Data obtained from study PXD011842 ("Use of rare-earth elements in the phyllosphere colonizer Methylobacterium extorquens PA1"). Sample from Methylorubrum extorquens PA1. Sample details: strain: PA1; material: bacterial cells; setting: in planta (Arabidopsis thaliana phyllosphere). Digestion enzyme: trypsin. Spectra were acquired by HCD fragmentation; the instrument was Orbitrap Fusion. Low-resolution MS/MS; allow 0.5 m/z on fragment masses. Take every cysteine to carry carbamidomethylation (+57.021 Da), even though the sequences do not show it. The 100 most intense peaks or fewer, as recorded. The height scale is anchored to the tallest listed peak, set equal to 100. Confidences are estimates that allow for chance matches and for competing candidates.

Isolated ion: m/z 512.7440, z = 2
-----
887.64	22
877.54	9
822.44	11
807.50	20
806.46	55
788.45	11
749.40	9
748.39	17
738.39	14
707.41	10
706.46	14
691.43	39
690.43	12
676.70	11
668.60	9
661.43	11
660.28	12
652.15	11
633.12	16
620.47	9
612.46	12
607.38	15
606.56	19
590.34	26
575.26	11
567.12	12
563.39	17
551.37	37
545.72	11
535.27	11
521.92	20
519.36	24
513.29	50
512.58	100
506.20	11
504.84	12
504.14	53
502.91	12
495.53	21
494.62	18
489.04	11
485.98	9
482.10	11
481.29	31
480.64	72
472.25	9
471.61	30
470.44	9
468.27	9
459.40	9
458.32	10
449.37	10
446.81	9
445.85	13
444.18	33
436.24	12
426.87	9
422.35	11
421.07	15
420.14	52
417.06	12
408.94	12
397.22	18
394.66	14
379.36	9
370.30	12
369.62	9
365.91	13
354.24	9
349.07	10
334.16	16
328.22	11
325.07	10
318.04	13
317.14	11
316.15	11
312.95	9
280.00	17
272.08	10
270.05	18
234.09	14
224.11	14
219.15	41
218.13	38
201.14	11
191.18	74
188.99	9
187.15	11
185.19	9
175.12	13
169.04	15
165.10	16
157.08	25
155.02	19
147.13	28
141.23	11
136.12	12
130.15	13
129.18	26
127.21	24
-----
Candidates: {"M[Oxidation]ADTAVAMAK": "99%"}
PTMs: oxidation on M1 | Calculated monoisotopic mass: 1023.4729 Da | Explained intensity: 30% | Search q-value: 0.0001 | Precursor neutral mass: 1023.473 Da
Annotated peaks: 129.18: y(1)-H2O | 147.13: y(1) | 191.18: a(2) | 201.14: b(2)-H2O or y(2)-NH3 | 218.13: y(2) | 219.15: b(2) | 316.15: b(3)-H2O | 334.16: b(3) | 420.14: y(4) | 421.07: y(4) M+1 | 504.14: p-H2O^2 | 506.20: b(5) | 519.36: y(5) | 590.34: y(6) | 691.43: y(7) | 788.45: y(8)-H2O | 806.46: y(8) | 807.50: y(8) M+1 | 877.54: y(9)